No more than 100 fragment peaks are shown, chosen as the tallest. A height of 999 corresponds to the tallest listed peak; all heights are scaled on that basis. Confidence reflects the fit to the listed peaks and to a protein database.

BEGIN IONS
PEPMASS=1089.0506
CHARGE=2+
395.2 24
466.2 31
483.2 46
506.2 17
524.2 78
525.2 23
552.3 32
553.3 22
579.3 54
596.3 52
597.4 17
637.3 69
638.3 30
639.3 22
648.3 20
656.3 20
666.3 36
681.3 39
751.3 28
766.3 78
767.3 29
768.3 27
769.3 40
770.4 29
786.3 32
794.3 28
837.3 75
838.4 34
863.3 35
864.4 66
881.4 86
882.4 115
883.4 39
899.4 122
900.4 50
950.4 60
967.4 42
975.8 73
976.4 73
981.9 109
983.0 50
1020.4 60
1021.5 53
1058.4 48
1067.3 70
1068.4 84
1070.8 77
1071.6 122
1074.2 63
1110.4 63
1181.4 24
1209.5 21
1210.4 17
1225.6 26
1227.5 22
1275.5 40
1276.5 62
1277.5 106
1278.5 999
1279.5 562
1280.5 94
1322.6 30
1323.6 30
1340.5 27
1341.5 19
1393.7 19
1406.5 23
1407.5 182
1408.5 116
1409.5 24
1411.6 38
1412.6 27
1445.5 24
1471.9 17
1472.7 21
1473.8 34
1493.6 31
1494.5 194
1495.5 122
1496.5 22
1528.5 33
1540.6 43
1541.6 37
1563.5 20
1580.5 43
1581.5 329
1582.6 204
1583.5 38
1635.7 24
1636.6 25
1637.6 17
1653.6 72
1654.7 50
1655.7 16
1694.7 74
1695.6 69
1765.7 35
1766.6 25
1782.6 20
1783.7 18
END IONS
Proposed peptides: {"IIANALSSEPAC[Carbamidomethyl]LAEIEEDK[Label:2H(4)]": "high"}
Modified residues: carbamidomethylation on C12 and a SILAC label on K20
Calculated mass: 2176.0871 Da
Error: -0.2 ppm
Bond coverage: 12 of 19
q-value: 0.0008
Source protein: DNA-dependent protein kinase catalytic subunit (PRKDC, P78527)
Precursor neutral mass: 2176.087 Da
Assigned peaks:
mz,ion
466.2,b5-NH3+
483.2,b5+
524.2,y4+
525.2,y4+ iso1
579.3,b6-NH3+
596.3,b6+
597.4,b6+ iso1
637.3,y5+
638.3,y5+ iso1
666.3,b7-NH3+
766.3,y6+
767.3,y6+ iso1
837.3,y7+
838.4,y7+ iso1
881.4,b9-H2O+
882.4,b9-NH3+
899.4,b9+
900.4,b9+ iso1
950.4,y8+
1067.3,b11+
1110.4,y9+
1181.4,y10+
1209.5,b12-H2O+
1227.5,b12+
1278.5,y11+
1279.5,y11+ iso1
1322.6,b13-H2O+
1340.5,b13+
1341.5,b13+ iso1
1407.5,y12+
1408.5,y12+ iso1
1411.6,b14+
1412.6,b14+ iso1
1494.5,y13+
1495.5,y13+ iso1
1540.6,b15+
1541.6,b15+ iso1
1563.5,y14-H2O+
1581.5,y14+
1582.6,y14+ iso1
1635.7,b16-H2O+
1653.6,b16+
1654.7,b16+ iso1
1694.7,y15+
1695.6,y15+ iso1

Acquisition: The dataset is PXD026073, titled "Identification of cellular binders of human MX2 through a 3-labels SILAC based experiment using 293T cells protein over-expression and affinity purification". Sample source (organism): Homo sapiens. Conditions of this sample: strain: 293T; material: cell lysate; extract: streptavidin affinity purification. enzyme=trypsin. The measurements were made on LTQ Orbitrap Velos. The fragment scans are low resolution (about ±0.5 m/z).